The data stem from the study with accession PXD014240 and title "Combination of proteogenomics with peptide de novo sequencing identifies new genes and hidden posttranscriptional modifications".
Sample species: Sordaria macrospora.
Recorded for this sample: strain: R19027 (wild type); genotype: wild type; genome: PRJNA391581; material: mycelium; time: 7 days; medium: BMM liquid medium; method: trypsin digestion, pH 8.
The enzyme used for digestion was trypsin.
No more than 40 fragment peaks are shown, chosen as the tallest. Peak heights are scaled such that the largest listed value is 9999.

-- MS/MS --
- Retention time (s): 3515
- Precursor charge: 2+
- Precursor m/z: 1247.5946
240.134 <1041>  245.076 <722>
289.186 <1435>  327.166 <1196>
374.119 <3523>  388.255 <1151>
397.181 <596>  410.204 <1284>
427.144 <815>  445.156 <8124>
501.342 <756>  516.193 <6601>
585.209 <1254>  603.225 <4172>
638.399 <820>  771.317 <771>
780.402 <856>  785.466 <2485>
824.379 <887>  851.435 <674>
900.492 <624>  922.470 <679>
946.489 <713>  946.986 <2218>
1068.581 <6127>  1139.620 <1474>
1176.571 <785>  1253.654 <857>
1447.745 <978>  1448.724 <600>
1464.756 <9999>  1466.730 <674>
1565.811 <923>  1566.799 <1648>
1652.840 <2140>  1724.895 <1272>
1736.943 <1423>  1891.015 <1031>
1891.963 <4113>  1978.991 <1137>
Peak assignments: [(289.186, "y3"), (388.255, "y4"), (501.342, "y5"), (638.399, "y6"), (785.466, "y7"), (900.492, "y8"), (1068.581, "y10"), (1139.620, "y11"), (1253.654, "y12"), (1464.756, "y14"), (1565.811, "y15"), (1652.840, "y16"), (1891.963, "y19"), (946.489, "y19(2+)"), (1978.991, "y20"), (374.119, "b3"), (445.156, "b4"), (516.193, "b5"), (603.225, "b6"), (771.317, "b8"), (427.144, "b4-18"), (585.209, "b6-18"), (240.134, "internal PAA"), (245.076, "internal ED"), (327.166, "internal AASP"), (397.181, "internal PNNA")]
Ranking: {"(ac)-SEDAASPAASTPNNAPADFHLVAAK": 0.99}
Chemical formula: C107H164N30O39; Calculated monoisotopic mass: 2493.1772 Da; Matched intensity: 81%; Bonds covered: 17 of 24; From protein: eIF-2-alpha kinase activator GCN1 (SMACR_07644, A0A8S8ZWV6); Protein positions: 2-26; Protein's organism: Sordaria macrospora; Precursor neutral mass: 2493.175 Da; Order not fixed by the main ion series: S1-D3, P7-A8, P12-N13, P16-A17, A23-K25